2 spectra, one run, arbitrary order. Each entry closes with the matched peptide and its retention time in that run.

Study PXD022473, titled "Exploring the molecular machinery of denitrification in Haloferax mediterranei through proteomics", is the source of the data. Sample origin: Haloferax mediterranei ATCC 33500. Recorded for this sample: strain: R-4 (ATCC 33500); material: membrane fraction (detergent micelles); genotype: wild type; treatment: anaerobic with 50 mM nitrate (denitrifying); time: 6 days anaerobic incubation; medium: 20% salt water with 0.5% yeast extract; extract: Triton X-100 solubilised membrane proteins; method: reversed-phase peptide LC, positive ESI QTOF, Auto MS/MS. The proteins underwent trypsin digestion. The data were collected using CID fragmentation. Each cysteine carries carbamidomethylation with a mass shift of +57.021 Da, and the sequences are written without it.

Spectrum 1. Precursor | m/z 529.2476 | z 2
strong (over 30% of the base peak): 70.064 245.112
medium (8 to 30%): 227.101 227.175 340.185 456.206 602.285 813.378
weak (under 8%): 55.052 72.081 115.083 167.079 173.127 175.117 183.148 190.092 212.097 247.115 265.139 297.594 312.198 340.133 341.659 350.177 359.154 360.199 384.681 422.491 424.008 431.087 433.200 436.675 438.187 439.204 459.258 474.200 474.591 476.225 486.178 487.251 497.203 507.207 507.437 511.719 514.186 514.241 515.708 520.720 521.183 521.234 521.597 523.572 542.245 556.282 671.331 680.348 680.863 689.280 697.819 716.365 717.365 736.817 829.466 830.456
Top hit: PEIFDPNPE - 99%
What each peak is:
ion	m/z
imm(P)	70.064
b2	227.101
y2	245.112
b3	340.185
y3	359.154
y4	456.206
a4	459.258
int. FDPN	474.200
b4	487.251
b5	602.285
b7	813.378
tR = 54.9 min

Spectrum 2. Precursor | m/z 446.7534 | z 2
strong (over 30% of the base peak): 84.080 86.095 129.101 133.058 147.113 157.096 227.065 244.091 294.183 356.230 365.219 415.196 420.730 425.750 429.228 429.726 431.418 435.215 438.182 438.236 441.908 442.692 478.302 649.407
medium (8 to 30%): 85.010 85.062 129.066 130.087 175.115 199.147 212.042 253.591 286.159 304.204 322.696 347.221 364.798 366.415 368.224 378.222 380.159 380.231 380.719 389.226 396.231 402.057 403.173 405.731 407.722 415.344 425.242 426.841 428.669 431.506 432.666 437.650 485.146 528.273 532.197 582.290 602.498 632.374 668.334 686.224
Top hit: DQK(carb)IAFK - 90%
What each peak is:
ion	m/z
imm(K-17)	84.080
imm(L/I)	86.095
y1-18	129.101
y1-17	130.087
y1	147.113
b2-17	227.065
b2	244.091
y2	294.183
int. K(carb)IA	356.230
y3	365.219
y6-17^2	380.719
b3	415.196
p-17^2	438.236
y4	478.302
b4	528.273
b5-17	582.290
y5-17	632.374
y5	649.407
tR = 33.6 min